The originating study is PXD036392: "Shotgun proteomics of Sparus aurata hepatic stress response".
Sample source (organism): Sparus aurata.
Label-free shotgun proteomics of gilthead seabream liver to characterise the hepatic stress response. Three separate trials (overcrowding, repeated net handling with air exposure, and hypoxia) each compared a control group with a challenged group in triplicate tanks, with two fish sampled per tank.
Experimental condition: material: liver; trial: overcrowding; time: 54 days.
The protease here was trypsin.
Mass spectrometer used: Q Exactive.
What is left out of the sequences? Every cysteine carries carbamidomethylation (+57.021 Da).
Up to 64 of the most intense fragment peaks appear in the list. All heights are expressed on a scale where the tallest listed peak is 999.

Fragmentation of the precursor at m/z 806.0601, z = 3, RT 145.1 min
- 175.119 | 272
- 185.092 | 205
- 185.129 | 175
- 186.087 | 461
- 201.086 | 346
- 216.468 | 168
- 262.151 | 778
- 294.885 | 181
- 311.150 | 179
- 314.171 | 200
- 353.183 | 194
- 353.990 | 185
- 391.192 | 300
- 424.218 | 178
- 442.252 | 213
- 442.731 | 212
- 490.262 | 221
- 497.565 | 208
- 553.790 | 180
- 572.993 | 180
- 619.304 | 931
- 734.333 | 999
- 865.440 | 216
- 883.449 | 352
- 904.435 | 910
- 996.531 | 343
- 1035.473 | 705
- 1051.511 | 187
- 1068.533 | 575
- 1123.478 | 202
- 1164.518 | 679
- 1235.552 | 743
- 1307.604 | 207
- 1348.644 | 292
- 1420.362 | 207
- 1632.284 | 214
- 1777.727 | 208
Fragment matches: 175.119 y1+ | 262.151 y2+ | 391.192 y3+ | 490.262 y4+ | 619.304 y5+ | 734.333 y6+ | 904.435 y8+ | 1035.473 y9+ | 1164.518 y10+ | 1235.552 y11+ | 1348.644 y12+ | 186.087 b2+ | 1068.533 b12+ | 1051.511 b12-NH3+ | 185.092 int(PS) | 185.129 int(LA) | 201.086 int(AE) | 314.171 int(IAE) | 353.183 int(APSP) | 424.218 int(PSPAA)
Shortlist:
#1 NAPSPAATSSLAIAEMVADEVESR - 99%
Modified residues: none
Calculated monoisotopic mass: 2415.1588 Da
Intensity explained: 72%
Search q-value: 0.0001
From protein: L-2-hydroxyglutarate dehydrogenase, mitochondrial (L2HGDH, A0A671X3U8)
Residues: 446-469
Order not fixed by the main ion series: N1-A2, P3-A12, V17-A18